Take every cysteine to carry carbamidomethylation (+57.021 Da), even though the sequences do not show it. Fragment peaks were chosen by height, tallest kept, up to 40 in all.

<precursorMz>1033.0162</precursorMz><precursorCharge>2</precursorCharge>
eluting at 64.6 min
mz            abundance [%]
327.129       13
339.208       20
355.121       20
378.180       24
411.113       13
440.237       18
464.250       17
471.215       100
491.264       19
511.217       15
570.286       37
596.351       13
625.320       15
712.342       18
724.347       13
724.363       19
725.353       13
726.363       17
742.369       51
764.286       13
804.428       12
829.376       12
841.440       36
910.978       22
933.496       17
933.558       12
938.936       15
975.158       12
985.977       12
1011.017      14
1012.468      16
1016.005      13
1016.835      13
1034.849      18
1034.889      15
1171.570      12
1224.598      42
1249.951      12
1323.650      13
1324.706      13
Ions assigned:
- y3, 378.180
- y4, 491.264
- y7, 804.428
- y10, 1224.598
- y11, 1323.650
- b4, 471.215
- b5, 570.286
- b7, 742.369
- b8, 841.440
- b3-NH3, 355.121
- b7-H2O, 724.363
- b7-NH3, 725.353
Sequence: DQQVVTAVEYQEAILACK (prob. 0.90)
Chemical formula: C89H145N23O31S
Theoretical neutral mass: 2064.0198 Da
Error: -0.9 ppm
Bond coverage: 7 of 17
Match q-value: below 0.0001
Species: Homo sapiens
Stretches of unproven order: D1-V4, T6-A7, E9-Q11, E12-I14, A16-K18

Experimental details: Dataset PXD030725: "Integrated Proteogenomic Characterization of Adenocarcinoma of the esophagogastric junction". The analysed material came from Homo sapiens. Sample conditions: material: esophagogastric junction tissue. Proteolysis: trypsin. Instrument = autoflex.